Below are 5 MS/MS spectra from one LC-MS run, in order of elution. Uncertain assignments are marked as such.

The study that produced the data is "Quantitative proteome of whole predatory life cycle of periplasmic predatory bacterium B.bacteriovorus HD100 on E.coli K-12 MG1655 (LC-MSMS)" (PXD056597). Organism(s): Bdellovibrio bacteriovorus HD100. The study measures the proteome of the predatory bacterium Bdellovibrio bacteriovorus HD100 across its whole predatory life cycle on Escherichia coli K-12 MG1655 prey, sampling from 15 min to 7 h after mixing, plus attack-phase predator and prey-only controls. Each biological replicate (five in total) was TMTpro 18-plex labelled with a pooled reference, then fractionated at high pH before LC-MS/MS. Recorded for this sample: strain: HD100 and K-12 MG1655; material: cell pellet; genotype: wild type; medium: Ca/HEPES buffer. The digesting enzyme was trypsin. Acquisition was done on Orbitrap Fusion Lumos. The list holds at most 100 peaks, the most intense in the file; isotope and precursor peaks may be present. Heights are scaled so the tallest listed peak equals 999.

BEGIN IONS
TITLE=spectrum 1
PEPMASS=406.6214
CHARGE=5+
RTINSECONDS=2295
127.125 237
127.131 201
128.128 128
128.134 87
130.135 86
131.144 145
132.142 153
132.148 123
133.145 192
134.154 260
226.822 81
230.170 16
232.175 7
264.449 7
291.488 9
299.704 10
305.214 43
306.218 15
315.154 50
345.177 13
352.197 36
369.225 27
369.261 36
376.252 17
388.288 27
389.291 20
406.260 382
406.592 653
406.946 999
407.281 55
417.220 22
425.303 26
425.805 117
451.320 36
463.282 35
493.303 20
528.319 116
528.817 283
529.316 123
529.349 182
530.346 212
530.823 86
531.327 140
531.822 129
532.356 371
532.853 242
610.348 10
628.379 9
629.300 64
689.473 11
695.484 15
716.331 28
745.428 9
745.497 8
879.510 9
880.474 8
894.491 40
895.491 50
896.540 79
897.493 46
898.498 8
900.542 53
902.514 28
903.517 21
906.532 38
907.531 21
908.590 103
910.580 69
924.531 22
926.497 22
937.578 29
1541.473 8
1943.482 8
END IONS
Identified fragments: nothing assigned
Likeliest peptide: none found
Observed mass: 2028.071 Da

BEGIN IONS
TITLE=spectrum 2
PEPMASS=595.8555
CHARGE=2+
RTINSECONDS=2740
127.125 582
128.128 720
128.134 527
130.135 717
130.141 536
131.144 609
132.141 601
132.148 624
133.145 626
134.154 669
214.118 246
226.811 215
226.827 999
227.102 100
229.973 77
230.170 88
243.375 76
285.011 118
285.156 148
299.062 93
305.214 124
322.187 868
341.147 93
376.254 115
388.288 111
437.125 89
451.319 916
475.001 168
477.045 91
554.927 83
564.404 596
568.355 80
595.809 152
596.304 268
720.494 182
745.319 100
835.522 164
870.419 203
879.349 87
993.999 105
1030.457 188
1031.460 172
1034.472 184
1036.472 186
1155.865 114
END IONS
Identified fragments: nothing assigned
Likeliest peptide: unknown
Observed mass: 1189.696 Da

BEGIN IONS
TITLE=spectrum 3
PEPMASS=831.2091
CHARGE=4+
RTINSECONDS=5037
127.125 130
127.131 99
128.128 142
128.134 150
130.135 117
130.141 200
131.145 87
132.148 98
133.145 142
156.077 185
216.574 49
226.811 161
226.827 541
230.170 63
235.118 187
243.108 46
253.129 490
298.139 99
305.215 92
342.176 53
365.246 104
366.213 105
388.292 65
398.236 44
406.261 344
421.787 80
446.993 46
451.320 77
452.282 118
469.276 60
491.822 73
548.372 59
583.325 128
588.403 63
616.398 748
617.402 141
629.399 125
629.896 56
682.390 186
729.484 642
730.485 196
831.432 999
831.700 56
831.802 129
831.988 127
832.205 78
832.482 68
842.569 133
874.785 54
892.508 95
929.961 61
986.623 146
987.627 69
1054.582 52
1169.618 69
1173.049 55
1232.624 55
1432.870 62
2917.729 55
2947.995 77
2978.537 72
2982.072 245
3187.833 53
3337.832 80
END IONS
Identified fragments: nothing assigned
Likeliest peptide: unassigned
Observed mass: 3320.807 Da

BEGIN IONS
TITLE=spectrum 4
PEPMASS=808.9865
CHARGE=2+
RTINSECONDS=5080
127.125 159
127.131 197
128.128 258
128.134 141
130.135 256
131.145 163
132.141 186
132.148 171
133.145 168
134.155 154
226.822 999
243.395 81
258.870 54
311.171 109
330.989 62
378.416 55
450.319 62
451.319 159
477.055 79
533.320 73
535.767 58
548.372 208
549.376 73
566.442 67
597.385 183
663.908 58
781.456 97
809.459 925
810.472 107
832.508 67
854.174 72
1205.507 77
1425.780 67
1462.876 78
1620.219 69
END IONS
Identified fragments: nothing assigned
Likeliest peptide: no confident match
Observed mass: 1615.958 Da

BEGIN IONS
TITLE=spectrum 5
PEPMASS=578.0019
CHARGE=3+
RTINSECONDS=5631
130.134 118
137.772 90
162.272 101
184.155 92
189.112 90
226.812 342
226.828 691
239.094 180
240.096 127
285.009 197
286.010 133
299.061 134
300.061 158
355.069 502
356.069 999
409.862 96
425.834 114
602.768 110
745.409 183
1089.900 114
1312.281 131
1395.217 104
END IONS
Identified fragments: nothing assigned
Likeliest peptide: no peptide assigned
Observed mass: 1730.984 Da